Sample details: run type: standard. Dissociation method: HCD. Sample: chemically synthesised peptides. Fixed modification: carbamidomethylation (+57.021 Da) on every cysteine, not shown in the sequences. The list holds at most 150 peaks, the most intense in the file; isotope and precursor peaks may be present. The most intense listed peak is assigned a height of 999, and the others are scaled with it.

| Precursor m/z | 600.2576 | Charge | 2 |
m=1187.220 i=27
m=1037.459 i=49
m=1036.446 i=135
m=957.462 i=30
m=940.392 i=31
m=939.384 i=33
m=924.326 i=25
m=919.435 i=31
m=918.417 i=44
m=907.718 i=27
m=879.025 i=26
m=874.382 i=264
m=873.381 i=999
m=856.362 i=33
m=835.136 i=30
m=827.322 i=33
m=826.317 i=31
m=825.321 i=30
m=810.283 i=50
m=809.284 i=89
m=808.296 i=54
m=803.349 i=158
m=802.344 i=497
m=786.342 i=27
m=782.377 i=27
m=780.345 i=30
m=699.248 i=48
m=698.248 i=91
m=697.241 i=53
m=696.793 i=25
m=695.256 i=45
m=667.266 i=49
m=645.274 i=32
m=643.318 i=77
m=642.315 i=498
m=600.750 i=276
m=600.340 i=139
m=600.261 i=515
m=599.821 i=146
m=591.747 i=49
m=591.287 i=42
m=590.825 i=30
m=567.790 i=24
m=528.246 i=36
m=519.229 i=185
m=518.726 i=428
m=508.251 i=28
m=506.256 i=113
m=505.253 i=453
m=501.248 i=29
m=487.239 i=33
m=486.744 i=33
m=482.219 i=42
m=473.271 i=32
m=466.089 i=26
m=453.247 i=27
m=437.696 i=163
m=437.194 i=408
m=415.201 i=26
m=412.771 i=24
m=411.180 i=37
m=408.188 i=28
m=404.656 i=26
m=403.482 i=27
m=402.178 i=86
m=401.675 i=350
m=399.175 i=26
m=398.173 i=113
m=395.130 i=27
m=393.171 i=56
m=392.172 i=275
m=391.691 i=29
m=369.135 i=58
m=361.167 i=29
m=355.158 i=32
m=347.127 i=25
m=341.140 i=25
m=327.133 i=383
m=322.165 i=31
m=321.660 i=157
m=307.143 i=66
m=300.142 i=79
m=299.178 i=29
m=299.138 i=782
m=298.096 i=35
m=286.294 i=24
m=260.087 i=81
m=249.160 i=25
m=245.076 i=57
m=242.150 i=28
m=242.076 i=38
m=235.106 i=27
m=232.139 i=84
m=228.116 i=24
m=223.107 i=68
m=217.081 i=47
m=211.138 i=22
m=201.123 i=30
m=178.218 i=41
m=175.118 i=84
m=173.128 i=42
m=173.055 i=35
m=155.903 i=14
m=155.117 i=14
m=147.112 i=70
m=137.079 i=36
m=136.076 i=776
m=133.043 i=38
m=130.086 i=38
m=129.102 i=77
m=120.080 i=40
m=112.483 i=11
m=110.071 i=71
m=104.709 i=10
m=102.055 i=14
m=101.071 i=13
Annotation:
  175.118 y_1
  232.139 y_2
  392.172 y_3
  505.253 y_4
  642.315 y_5
  321.660 y_5++
  802.344 y_6
  401.675 y_6++
  873.381 y_7
  437.194 y_7++
  1036.446 y_8
  518.726 y_8++
  327.133 b_2
  398.173 b_3
  695.256 b_5
  856.362 y_7-NH3
  299.138 a_2
  667.266 a_5
  591.747 p-NH3++
  600.261 p++
  235.106 int YA
  298.096 int CH
  369.135 int ACH
  411.180 int CHL
  482.219 int ACHL
  110.071 Imm-H
  133.043 Imm-C(cam)
  136.076 Imm-Y
  137.079 Imm-Y iso1
  300.142 a_2 iso1
  322.165 y_5++ iso1
  399.175 b_3 iso1
  402.178 y_6++ iso1
  437.696 y_7++ iso1
  506.256 y_4 iso1
  519.229 y_8++ iso1
  643.318 y_5 iso1
  803.349 y_6 iso1
  874.382 y_7 iso1
Plausible peptides: {"YYACHLCGR": "99%"}
Modifications: only the fixed ones
Calculated mass: 1198.5012 Da
Neutral mass: 1198.501 Da